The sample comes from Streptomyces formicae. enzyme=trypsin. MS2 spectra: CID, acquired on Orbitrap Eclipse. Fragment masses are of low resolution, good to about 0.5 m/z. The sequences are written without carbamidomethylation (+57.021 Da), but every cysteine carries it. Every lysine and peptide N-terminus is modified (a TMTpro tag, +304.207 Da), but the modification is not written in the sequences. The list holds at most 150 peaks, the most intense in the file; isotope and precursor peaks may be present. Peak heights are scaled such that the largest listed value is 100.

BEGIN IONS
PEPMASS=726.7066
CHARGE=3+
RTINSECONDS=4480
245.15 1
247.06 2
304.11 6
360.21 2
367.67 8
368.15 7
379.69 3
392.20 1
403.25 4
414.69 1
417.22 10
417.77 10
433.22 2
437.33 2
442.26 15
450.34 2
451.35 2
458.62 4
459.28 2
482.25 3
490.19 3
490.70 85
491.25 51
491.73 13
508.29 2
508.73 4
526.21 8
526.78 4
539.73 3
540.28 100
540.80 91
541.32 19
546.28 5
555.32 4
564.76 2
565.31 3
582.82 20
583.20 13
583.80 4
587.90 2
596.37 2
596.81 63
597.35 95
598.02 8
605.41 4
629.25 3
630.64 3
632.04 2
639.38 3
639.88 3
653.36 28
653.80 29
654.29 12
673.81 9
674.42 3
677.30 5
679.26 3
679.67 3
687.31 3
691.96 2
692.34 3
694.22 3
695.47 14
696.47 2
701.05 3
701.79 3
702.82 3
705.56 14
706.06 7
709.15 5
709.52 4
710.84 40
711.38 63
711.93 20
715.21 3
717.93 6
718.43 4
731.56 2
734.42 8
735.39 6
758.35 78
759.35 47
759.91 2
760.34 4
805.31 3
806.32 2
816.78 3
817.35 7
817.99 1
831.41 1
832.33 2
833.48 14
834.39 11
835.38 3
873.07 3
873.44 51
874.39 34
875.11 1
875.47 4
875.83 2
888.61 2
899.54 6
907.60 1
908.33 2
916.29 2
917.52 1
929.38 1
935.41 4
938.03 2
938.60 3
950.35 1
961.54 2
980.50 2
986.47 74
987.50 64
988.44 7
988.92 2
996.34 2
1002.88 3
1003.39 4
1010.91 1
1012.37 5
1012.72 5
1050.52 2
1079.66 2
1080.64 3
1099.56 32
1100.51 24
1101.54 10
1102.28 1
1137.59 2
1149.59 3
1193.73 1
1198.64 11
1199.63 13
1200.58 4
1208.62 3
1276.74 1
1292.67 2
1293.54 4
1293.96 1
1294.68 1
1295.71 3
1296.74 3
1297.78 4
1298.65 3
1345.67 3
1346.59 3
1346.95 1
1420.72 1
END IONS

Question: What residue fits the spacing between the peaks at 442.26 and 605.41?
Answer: Measured gap 163.15 versus residue mass 163.06: a match to tyrosine (Y).

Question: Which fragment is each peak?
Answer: 304.11 y(2) +ER | 546.28 y(4) +LE | 758.35 y(6) +PD | 986.47 y(8) +LD | 1099.56 y(9) +I | 1198.64 y(10) +V | 1345.67 y(11) +M[Oxidation] | 673.81 y(11)++ | 442.26 b(1) +H | 605.41 b(2) +Y | 734.42 b(3) +E | 367.67 b(3)++ | 833.48 b(4) +V | 417.22 b(4)++ | 980.50 b(5) +M[Oxidation] | 490.70 b(5)++ | 1079.66 b(6) +V | 540.28 b(6)++ | 596.81 b(7)++ +I | 653.80 b(8)++ +L | 1420.72 b(9) +D | 711.38 b(9)++ | 938.03 b(13)++ | 873.44 y(7) or b(12)++ | 1100.51 y(9) isotope | 1346.59 y(11) isotope

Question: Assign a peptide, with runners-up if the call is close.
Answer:
1) HYEVM[Oxidation]VILDPDLEER 99%

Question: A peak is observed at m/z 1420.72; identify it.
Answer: m/z 1420.72 is assigned as b(9), that is, the first 9 residues (HYEVMVILD), charge 1+.

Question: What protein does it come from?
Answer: Small ribosomal subunit protein bS6 (rpsF, A0ABY3WY54), residues 3 to 17.

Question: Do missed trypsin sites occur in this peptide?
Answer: It has none.

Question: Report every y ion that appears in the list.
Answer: y2, y4, y6, y8, y9, y10 and y11.